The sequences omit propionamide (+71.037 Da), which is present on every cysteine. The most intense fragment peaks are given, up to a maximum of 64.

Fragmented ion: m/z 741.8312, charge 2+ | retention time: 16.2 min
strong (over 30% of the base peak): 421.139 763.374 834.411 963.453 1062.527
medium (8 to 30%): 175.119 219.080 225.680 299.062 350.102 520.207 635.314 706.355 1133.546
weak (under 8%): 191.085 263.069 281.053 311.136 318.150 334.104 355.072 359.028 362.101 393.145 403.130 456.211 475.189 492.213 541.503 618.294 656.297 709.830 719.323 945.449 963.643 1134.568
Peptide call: SDM[+15.9949]AVEAGAPYAER
P(correct): 0.99
Modifications: oxidation on M3 | Calculated mass: 1481.6457 Da | Precursor mass error: +1.5 ppm | Intensity explained: 81% | Bond coverage: 8 of 13 | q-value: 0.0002 | Species: Mus musculus | Measured neutral mass: 1481.648 Da | Order not fixed by the main ion series: S1-M3, P10-E13
Fragment assignments: y1 175.119, M[+15.9949]A-CO internal 191.085, M[+15.9949]A internal 219.080, DM[+15.9949] internal 263.069, M[+15.9949]AV internal 318.150, b3 350.102, a4 393.145, b4-H2O 403.130, b4 421.139, b5-CH4SO 456.211, a5 492.213, b5 520.207, y5-NH3 618.294, y5 635.314, y6 706.355, prec-CH4SO++ 709.830, y7 763.374, y8 834.411, y9-H2O 945.449, y9 963.453, y10 1062.527

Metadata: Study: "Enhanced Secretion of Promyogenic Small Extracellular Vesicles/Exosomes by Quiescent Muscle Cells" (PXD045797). Taxon: Mus musculus. The sample: strain: C2C12A2 myoblast subclone; material: small extracellular vesicles (exosomes) from culture supernatant; extract: ultracentrifugation exosome pellet, SDS-PAGE in-gel trypsin digest. Protease: trypsin. Mass spectrometer Orbitrap Exploris 240, fragmentation HCD.